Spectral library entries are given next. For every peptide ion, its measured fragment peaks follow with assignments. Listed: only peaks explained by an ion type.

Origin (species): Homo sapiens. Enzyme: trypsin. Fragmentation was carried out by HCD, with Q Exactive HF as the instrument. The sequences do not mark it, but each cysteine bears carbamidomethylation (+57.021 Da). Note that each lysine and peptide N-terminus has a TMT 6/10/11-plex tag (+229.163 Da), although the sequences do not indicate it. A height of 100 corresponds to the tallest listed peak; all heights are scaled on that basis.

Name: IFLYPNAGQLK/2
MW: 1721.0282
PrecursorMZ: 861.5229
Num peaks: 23
120.08 7 imm F
136.08 4 imm Y
212.10 7 internal PN
230.17 100 intact tag
283.14 5 internal PNA
315.26 27 a1
343.25 42 b1
376.28 29 y1
462.33 8 a2
468.22 4 internal PNAGQ
489.36 17 y2
490.32 63 b2
575.41 11 a3
603.41 46 b3
617.42 3 y3
674.44 12 y4
738.48 9 a4
745.48 10 y5
766.47 18 b4
859.52 5 y6
939.55 4 y7-NH3
956.57 34 y7
1119.64 7 y8
Posterior probability: 99%

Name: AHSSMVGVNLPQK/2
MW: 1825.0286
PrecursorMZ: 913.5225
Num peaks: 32
110.07 16 imm H
225.10 6 internal HS
230.17 78 intact tag
271.14 5 internal GVN
273.21 20 a1
301.21 39 b1
376.28 43 y1
410.27 15 a2
438.27 25 b2
450.23 9 b7++
497.30 8 a3
504.33 8 y2
525.30 16 b3
584.34 6 a4
594.32 11 b4-H2O
601.39 100 y3
612.33 25 b4
714.47 13 y4
715.38 17 a5
725.36 9 b5-H2O
743.37 33 b5
814.44 7 a6
828.51 11 y5
842.44 21 b6
899.46 26 b7
970.54 8 a8
984.60 12 y7
998.53 13 b8
1083.67 6 y8
1112.57 29 b9
1197.66 4 a10
1225.66 8 b10
Posterior probability: 99%